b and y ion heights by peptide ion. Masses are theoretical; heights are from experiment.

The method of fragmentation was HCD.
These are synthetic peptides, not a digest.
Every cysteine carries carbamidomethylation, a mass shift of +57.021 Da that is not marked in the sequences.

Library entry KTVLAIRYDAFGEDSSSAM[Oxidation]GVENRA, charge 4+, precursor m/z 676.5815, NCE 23
360.199: 182 <y3>
396.687: 363 <y7++>
432.206: 272 <y8++>
475.722: 136 <y9++>
489.242: 636 <y4>
556.286: 136 <b15+++>
566.330: 45 <b10++>
588.310: 182 <y5>
639.864: 182 <b11++>
645.331: 999 <y6>
686.998: 182 <b19+++>
706.005: 136 <b20+++>
732.896: 136 <b13++>
790.409: 272 <b14++>
792.367: 500 <y7>
833.925: 318 <b15++>
863.404: 182 <y8>
877.441: 363 <b16++>
920.957: 726 <b17++>
956.476: 318 <b18++>
1029.994: 91 <b19++>
1058.504: 227 <b20++>

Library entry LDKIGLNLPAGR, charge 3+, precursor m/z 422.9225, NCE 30
175.119: 50 <y1>
200.619: 220 <y4++>
229.118: 30 <b2>
232.140: 30 <y2>
303.178: 190 <y3>
357.213: 40 <b3>
377.727: 20 <b7++>
400.230: 999 <y4>
470.297: 40 <b4>
513.314: 50 <y5>
519.825: 30 <y10++>
527.319: 50 <b5>
577.338: 30 <y11++>
627.357: 40 <y6>
640.403: 50 <b6>
740.441: 10 <y7>
754.446: 170 <b7>
797.463: 70 <y8>
867.530: 10 <b8>
910.547: 30 <y9>

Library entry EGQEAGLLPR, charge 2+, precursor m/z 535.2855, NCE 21
175.119: 30 <y1>
187.071: 10 <b2>
272.172: 779 <y2>
315.130: 130 <b3>
385.256: 589 <y3>
442.253: 130 <y8++>
444.173: 110 <b4>
470.764: 30 <y9++>
498.340: 120 <y4>
515.210: 140 <b5>
555.361: 999 <y5>
572.231: 20 <b6>
626.398: 490 <y6>
685.315: 80 <b7>
755.441: 340 <y7>
798.399: 100 <b8>
883.500: 20 <y8>

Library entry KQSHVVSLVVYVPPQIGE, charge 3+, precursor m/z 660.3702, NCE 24
148.060: 400 <y1>
205.082: 390 <y2>
318.166: 290 <y3>
340.198: 30 <b6++>
383.714: 20 <b7++>
440.256: 130 <b8++>
489.790: 460 <b9++>
539.324: 579 <b10++>
543.277: 40 <y5>
580.320: 30 <b5>
620.856: 759 <b11++>
640.330: 999 <y6>
670.390: 899 <b12++>
679.389: 30 <b6>
718.917: 70 <b13++>
739.398: 80 <y7>
767.443: 30 <b14++>
831.472: 450 <b15++>
879.505: 50 <b8>
888.014: 140 <b16++>
902.462: 40 <y8>
978.573: 70 <b9>
1077.641: 70 <b10>
1240.705: 60 <b11>
1339.773: 210 <b12>

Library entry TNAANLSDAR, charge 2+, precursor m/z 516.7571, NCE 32
175.119: 70 <y1>
216.098: 909 <b2>
246.156: 729 <y2>
287.135: 509 <b3>
358.172: 60 <b4>
361.183: 90 <y3>
448.215: 500 <y4>
472.215: 20 <b5>
561.299: 380 <y5>
585.299: 20 <b6>
675.342: 989 <y6>
746.379: 889 <y7>
817.416: 999 <y8>
931.459: 50 <y9>

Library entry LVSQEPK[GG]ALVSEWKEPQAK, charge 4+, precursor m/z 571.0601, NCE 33
147.113: 150 <y1>
213.160: 410 <b2>
218.150: 130 <y2>
346.208: 60 <y3>
443.261: 689 <y4>
443.743: 150 <y7++>
508.264: 50 <y8++>
551.780: 210 <y9++>
557.293: 90 <b5>
572.304: 290 <y5>
575.649: 569 <y14+++>
601.314: 170 <y10++>
654.346: 60 <b6>
657.856: 180 <y11++>
690.360: 160 <y17+++>
693.375: 250 <y12++>
700.399: 250 <y6>
814.444: 110 <y13++>
862.970: 999 <y14++>
886.478: 210 <y7>
927.491: 170 <y15++>
967.521: 70 <b8>
1015.521: 120 <y8>
1102.553: 380 <y9>
1201.621: 140 <y10>
1314.705: 60 <y11>
1385.742: 70 <y12>

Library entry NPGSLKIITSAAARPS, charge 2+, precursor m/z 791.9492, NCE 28
203.103: 519 <y2>
212.103: 160 <b2>
269.124: 60 <b3>
356.156: 180 <b4>
359.204: 80 <y3>
430.241: 70 <y4>
469.241: 180 <b5>
501.278: 100 <y5>
557.833: 30 <y11++>
572.315: 100 <y6>
597.336: 260 <b6>
614.375: 50 <y12++>
657.891: 90 <y13++>
659.347: 220 <y7>
686.401: 300 <y14++>
690.902: 559 <b14++>
710.420: 350 <b7>
734.928: 999 <y15++>
739.428: 30 <b15++>
760.395: 500 <y8>
823.504: 220 <b8>
873.479: 789 <y9>
924.551: 50 <b9>
986.563: 769 <y10>
1011.583: 40 <b10>
1114.658: 440 <y11>
1153.658: 20 <b12>
1227.742: 170 <y12>
1314.774: 90 <y13>
1371.795: 80 <y14>

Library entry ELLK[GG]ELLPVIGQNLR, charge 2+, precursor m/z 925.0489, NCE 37
175.119: 80 <y1>
243.134: 180 <b2>
288.203: 40 <y2>
356.218: 60 <b3>
402.246: 30 <y3>
505.311: 10 <y9++>
530.305: 20 <y4>
587.326: 160 <y5>
598.356: 130 <b4>
700.410: 80 <y6>
727.398: 20 <b5>
799.478: 40 <y7>
840.483: 30 <b6>
896.531: 999 <y8>
1009.615: 240 <y9>
1122.699: 190 <y10>
1251.742: 170 <y11>
1493.880: 20 <y12>

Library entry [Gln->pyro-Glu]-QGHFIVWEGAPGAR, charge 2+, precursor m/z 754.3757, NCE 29
175.119: 60 <y1>
303.178: 20 <y3>
306.120: 619 <b3>
400.230: 300 <y4>
453.188: 999 <b4>
471.267: 60 <y5>
528.289: 420 <y6>
566.272: 809 <b5>
657.331: 330 <y7>
665.341: 460 <b6>
670.349: 40 <y12++>
843.411: 789 <y8>
851.420: 50 <b7>
942.479: 729 <y9>
980.462: 60 <b8>
1037.484: 30 <b9>
1055.563: 290 <y10>
1108.521: 30 <b10>
1202.632: 130 <y11>

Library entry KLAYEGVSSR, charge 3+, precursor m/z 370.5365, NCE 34
175.095: 20 <y3++>
175.119: 330 <y1>
224.629: 10 <y4++>
242.186: 20 <b2>
262.151: 140 <y2>
313.223: 80 <b3>
349.183: 999 <y3>
448.251: 70 <y4>
476.287: 140 <b4>
505.273: 220 <y5>
605.329: 20 <b5>
662.351: 70 <b6>